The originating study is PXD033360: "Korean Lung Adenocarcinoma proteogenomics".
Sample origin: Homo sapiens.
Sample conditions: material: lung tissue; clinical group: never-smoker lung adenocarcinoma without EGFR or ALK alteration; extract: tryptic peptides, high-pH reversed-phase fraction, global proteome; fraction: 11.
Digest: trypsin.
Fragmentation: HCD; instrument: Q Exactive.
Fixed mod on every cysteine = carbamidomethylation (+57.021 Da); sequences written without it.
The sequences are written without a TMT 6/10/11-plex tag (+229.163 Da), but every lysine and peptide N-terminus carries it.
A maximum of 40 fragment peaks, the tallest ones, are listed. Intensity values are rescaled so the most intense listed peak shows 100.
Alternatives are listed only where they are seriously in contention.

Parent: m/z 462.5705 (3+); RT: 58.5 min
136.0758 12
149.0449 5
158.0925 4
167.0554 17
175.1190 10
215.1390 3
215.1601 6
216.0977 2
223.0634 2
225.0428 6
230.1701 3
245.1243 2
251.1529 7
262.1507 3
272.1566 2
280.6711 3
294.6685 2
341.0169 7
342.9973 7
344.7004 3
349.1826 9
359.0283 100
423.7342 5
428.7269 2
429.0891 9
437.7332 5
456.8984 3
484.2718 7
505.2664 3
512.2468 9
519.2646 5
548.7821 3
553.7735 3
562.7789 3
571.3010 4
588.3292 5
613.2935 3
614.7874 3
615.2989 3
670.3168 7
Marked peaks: y1+ at 175.1190 | y2+ at 262.1507 | y3+ at 349.1826 | y4+ at 512.2468 | y5+ at 613.2935 | y6+ at 670.3168 | b2++ at 251.1529 | b3+ at 588.3292 | b3++ at 294.6685 | b6++ at 437.7332 | b7++ at 519.2646 | b8++ at 562.7789 | y1-NH3+ at 158.0925 | y2-NH3+ at 245.1243 | b2-NH3+ at 484.2718 | b3-NH3+ at 571.3010 | b6-H2O++ at 428.7269 | b8-H2O++ at 553.7735 | prec-NH3+++ at 456.8984 | Imm-Y at 136.0758 | intact tag at 230.1701
Ranking:
#1 RDSQGTYSSR (99%)
Calculated mass: 1384.6898 Da | Mass error: -0.1 ppm | Share of listed intensity explained: 36% | Backbone bonds with an ion: 8 of 9 | Protein: 182 kDa tankyrase-1-binding protein (TNKS1BP1, Q9C0C2) | Residues: 849-858